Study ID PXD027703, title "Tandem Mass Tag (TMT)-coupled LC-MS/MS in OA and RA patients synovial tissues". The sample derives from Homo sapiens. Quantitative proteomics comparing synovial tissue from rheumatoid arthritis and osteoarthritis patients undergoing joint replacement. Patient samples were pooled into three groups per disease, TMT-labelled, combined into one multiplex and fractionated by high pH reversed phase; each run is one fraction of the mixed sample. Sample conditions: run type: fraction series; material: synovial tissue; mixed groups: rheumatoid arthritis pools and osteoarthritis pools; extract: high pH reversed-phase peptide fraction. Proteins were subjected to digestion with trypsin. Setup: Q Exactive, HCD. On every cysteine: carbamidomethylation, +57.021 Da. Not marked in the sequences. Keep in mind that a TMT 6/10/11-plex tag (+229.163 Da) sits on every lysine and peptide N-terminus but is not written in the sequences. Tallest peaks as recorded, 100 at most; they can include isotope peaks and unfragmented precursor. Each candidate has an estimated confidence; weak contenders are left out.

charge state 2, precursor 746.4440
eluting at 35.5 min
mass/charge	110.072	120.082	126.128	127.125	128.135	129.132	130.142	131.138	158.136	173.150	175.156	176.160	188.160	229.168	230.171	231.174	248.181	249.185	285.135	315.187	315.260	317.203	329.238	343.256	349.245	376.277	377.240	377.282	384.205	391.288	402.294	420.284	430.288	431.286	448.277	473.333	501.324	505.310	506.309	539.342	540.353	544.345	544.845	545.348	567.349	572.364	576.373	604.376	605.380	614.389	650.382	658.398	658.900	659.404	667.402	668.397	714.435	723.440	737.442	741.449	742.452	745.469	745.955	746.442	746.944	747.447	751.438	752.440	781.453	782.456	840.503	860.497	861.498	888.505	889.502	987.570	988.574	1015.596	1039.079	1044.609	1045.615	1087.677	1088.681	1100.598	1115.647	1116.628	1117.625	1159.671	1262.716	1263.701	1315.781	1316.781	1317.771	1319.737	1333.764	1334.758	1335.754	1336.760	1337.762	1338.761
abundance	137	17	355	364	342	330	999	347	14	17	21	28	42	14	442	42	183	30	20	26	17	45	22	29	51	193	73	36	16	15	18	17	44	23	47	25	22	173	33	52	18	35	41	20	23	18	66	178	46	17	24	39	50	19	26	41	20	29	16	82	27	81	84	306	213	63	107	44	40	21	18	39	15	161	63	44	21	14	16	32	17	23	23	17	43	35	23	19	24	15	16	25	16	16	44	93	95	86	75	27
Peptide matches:
#1 FAGVFHVEK (prob. 99%)
Theoretical neutral mass: 1490.8651 Da
Error: +5.6 ppm
Intensity explained: 71%
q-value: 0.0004
Annotated peaks: [(110.072, "H immonium"), (120.082, "F immonium"), (126.128, "reporter ion"), (127.125, "reporter ion"), (128.135, "reporter ion"), (129.132, "reporter ion"), (130.142, "reporter ion"), (131.138, "reporter ion"), (230.171, "whole tag"), (231.174, "whole tag iso1"), (349.245, "a1+"), (376.277, "y1+"), (377.240, "b1+"), (377.282, "y1+ iso1"), (384.205, "VFH internal"), (420.284, "a2+"), (448.277, "b2+"), (576.373, "a4+"), (604.376, "b4+"), (605.380, "b4+ iso1"), (723.440, "y4-H2O+"), (737.442, "precursor-H2O++"), (741.449, "y4+"), (742.452, "y4+ iso1"), (746.442, "precursor++"), (746.944, "precursor++ iso1"), (747.447, "precursor++ iso2"), (751.438, "b5+"), (752.440, "b5+ iso1"), (860.497, "a6+"), (861.498, "a6+ iso1"), (888.505, "b6+"), (889.502, "b6+ iso1"), (987.570, "b7+"), (988.574, "b7+ iso1"), (1044.609, "y7+"), (1045.615, "y7+ iso1"), (1115.647, "y8+")]